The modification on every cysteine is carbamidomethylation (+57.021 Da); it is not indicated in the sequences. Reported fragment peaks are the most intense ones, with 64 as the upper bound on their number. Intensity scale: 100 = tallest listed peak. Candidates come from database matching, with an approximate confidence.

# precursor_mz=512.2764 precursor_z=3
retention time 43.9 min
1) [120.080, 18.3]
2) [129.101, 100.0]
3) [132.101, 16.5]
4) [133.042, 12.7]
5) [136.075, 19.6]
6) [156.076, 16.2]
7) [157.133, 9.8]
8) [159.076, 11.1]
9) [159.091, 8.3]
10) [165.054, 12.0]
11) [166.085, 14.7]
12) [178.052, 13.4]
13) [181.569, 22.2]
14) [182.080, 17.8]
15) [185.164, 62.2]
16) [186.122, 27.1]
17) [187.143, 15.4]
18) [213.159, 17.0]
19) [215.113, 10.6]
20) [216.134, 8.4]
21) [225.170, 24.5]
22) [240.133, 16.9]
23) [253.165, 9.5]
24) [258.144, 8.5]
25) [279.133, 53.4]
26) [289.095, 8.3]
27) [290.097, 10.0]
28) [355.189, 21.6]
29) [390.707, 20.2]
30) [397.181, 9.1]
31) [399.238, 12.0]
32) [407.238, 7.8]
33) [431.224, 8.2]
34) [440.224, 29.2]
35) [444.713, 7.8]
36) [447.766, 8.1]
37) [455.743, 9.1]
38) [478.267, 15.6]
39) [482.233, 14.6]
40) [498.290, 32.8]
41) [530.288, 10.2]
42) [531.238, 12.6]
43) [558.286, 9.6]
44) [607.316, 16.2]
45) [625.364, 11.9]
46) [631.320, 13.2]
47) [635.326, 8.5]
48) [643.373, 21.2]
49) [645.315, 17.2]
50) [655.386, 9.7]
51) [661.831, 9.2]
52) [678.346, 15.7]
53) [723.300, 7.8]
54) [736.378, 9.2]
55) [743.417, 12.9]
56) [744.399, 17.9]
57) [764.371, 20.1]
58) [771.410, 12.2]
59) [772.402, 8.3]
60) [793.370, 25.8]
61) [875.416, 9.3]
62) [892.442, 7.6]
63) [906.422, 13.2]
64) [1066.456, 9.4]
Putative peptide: LVGKSASVDAEKSML
Probability: 0.99
Chemical formula: C65H115N17O23S | Backbone bonds with an ion: 7 of 14 | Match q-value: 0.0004 | Neutral mass: 1533.807 Da
Peaks accounted for: 132.10 = y1, 185.16 = a2, 213.16 = b2, 240.13 = int(ASV-H2O), 258.14 = int(ASV), 478.27 = y4, 607.32 = y5, 625.36 = b7-H2O, 643.37 = b7, 661.83 = y13 2+, 678.35 = y6, 793.37 = y7, 875.42 = y8-NH3, 892.44 = y8

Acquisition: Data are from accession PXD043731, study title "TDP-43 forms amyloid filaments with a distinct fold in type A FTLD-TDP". This one is from Homo sapiens. Proteins were cut into peptides with chymotrypsin. The instrument in this experiment was Orbitrap Eclipse; ions were fragmented by HCD.